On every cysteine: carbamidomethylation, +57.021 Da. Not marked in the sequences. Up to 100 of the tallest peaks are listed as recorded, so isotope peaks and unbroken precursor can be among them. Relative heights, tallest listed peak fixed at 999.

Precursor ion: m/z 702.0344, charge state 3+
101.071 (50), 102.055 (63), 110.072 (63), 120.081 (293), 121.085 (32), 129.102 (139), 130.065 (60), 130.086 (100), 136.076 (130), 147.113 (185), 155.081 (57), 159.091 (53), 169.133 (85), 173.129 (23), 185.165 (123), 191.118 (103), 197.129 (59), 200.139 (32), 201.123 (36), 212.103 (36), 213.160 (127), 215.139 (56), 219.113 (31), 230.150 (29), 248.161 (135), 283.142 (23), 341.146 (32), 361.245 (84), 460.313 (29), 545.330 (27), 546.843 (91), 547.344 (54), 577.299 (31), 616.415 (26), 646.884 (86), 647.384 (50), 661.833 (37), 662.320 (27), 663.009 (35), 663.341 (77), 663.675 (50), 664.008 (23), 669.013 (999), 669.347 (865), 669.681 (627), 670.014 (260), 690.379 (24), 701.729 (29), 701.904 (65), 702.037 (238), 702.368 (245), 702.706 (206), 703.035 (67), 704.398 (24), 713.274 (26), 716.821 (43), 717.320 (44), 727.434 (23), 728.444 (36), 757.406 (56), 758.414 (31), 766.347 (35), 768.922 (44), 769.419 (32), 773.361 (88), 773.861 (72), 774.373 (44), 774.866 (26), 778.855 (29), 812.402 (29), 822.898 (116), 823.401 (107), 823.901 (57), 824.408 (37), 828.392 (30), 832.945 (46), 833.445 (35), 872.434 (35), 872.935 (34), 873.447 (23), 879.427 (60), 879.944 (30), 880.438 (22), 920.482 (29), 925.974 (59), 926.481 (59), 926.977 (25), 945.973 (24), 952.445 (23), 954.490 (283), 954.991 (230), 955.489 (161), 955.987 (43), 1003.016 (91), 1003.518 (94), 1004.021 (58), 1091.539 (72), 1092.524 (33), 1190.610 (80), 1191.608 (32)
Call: VPGGEQEDAESRYLLVLTK, probability 99%
Formula: C92H150N24O32 | Precursor mass error: -1.6 ppm | Explained intensity: 72% | Backbone bonds with an ion: 12 of 18
Marked peaks: 669.013 (y18 3+); 669.347 (y18 3+ M+1); 669.681 (y18 3+ M+2); 954.490 (y17 2+); 670.014 (y18 3+ M+3); 702.368 (precursor 3+ M+1); 702.037 (precursor 3+); 954.991 (y17 2+ M+1); 702.706 (precursor 3+ M+2); 147.113 (y1); 955.489 (y17 2+ M+2); 129.102 (y1-H2O); 248.161 (y2); 136.076 (Imm-Y); 822.898 (b15 2+); 823.401 (b15 2+ M+1); 130.086 (y1-NH3); 1003.518 (y18 2+ M+1); 546.843 (y9 2+); 1003.016 (y18 2+); 646.884 (y11 2+); 169.133 (a2); 361.245 (y3); 703.035 (precursor 3+ M+3); 102.055 (Imm-E); 925.974 (y16 2+); 926.481 (y16 2+ M+1); 197.129 (b2); 1004.021 (y18 2+ M+2); 823.901 (b15 2+ M+2); 547.344 (y9 2+ M+1); 647.384 (y11 2+ M+1); 101.071 (Imm-Q); 832.945 (y14 2+); 768.922 (y13 2+); 955.987 (y17 2+ M+3); 824.408 (b15 2+ M+3); 212.103 (internal-PGG); 872.434 (b16 2+); 833.445 (y14 2+ M+1); 872.935 (b16 2+ M+1); 341.146 (internal-PGGE); 769.419 (y13 2+ M+1); 460.313 (y4); 230.150 (y2-H2O); 926.977 (y16 2+ M+2); 945.973 (y17-NH3 2+); 704.398 (y12 2+)

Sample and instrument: Sample origin: Homo sapiens. Sample conditions: method: Q Exactive, LC-MS/MS. Protease used: trypsin. The fragments were produced by HCD.